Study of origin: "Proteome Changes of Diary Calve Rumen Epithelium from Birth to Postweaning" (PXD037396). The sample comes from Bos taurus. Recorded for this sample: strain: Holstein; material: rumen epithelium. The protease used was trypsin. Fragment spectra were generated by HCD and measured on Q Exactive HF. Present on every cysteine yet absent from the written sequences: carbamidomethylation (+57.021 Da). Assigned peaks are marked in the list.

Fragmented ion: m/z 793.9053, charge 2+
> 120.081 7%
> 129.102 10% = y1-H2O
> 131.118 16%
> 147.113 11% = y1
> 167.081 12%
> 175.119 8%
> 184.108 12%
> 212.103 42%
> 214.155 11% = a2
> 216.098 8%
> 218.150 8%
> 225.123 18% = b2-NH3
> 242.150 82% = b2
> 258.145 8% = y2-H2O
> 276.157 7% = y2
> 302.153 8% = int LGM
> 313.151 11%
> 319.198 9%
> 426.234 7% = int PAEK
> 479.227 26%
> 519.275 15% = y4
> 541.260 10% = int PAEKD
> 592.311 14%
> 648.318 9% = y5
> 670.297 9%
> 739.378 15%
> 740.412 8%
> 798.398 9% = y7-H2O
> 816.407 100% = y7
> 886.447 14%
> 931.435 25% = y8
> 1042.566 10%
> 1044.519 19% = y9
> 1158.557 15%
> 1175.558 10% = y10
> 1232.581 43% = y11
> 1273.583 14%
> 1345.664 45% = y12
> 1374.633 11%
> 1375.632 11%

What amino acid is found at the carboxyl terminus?
K, that is, lysine.

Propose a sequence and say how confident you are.
IQLGMLDPAEKDEK
ID confidence: near certain, 99%

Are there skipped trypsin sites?
missed=1; after K11.

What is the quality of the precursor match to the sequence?
The theoretical m/z is 793.9084, which gives an error of -3.8 ppm.

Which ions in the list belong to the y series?
y1, y2, y4, y5, y7, y8, y9, y10, y11 and y12.